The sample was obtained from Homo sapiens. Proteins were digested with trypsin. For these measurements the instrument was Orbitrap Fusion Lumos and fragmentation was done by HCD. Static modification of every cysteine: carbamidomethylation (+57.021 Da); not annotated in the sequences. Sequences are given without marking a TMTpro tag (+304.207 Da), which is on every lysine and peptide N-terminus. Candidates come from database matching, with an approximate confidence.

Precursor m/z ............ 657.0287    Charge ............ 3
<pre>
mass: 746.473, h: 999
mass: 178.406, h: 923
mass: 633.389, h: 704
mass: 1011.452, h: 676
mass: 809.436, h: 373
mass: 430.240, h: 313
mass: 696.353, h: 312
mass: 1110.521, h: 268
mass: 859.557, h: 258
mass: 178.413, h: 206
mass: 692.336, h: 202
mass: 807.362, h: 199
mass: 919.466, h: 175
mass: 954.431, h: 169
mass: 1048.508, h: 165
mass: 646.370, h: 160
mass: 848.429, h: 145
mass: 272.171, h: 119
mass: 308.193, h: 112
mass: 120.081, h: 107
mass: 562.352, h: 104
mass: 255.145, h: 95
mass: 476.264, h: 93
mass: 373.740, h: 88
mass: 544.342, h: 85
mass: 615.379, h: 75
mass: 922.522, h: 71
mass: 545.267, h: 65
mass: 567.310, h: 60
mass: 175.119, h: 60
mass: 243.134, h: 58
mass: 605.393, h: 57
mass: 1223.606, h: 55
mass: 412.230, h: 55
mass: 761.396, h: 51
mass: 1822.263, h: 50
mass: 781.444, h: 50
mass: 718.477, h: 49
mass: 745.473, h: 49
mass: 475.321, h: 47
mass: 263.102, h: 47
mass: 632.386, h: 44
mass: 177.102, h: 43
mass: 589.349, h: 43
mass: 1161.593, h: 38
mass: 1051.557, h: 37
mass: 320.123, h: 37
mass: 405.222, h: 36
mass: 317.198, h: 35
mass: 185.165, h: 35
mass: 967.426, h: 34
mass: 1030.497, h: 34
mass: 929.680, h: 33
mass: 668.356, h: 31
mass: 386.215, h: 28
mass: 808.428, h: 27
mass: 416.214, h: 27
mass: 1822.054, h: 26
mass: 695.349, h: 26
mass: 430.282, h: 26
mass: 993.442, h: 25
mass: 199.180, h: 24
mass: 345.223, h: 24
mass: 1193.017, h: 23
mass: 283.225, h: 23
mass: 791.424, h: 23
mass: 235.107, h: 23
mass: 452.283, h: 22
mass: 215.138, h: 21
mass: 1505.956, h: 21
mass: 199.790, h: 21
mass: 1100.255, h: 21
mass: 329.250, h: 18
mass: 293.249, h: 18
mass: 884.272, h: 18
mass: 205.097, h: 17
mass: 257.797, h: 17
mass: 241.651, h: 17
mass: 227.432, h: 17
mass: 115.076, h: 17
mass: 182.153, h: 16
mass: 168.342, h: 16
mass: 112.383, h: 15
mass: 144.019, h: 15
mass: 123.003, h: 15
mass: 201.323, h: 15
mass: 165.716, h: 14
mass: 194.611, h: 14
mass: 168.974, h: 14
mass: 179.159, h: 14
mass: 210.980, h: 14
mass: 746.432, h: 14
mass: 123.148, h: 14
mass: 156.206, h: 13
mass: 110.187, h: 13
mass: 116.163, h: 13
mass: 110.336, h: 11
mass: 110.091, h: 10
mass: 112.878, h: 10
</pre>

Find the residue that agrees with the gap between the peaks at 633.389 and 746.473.
The spacing comes out at 113.084. That corresponds to leucine or isoleucine (L/I), residue mass 113.084.

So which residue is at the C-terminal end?
It is arginine (R).

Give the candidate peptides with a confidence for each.
GISALIVGFDFDGTPR
Estimated confidence: 0.99
Alternatives: nothing close

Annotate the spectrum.
746.473 = b5, 633.389 = b4, 1011.452 = y9, 430.240 = y4, 1110.521 = y10, 859.557 = b6, 692.336 = y6, 807.362 = y7, 954.431 = y8, 272.171 = y2, 120.081 = Imm-F, 562.352 = b3, 255.145 = y2-NH3, 544.342 = b3-H2O, 615.379 = b4-H2O, 545.267 = y5, 175.119 = y1, 605.393 = a4, 1223.606 = y11, 412.230 = y4-H2O, 718.477 = a5, 475.321 = b2, 263.102 = int(FD), 177.102 = int(GF-CO), 320.123 = int(GFD), 993.442 = y9-H2O, 235.107 = int(FD-CO), 205.097 = int(GF)

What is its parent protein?
Proteasome subunit alpha type-7 (PSMA7, O14818), residues 128 to 143.